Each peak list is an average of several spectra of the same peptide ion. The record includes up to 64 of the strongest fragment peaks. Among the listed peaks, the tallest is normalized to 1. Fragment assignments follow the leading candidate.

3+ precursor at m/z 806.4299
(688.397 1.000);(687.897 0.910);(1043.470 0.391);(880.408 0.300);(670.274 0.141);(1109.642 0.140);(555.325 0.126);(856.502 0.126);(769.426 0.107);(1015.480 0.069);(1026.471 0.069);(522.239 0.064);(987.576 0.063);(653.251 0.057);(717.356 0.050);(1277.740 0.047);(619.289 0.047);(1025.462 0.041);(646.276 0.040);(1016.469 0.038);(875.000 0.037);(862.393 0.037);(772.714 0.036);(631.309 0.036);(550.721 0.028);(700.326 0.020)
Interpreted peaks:
856.502 → y8
1109.642 → y11 +PGV
555.325 → y11^2
1277.740 → y13 +PA
687.897 → y14^2 +P
769.426 → y15^2 +Y
670.274 → b5
880.408 → b7 +PL
1043.470 → b8 +Y
653.251 → b5-17
862.393 → b7-18
1025.462 → b8-18
1015.480 → a8
688.397 → y14^2 isotope
1016.469 → a8 isotope
ID: QQSYYPLYPPAPGVPLDLSLAK 0.90
Modified residues: none; Calculated monoisotopic mass: 2416.2678 Da; Explained intensity: 88%; Order not fixed by the main ion series: Q1-Y5, P6-L7, P10-A11, P12-V14, P15-K22

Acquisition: The sample was obtained from Zea mays. Fragmented by CID.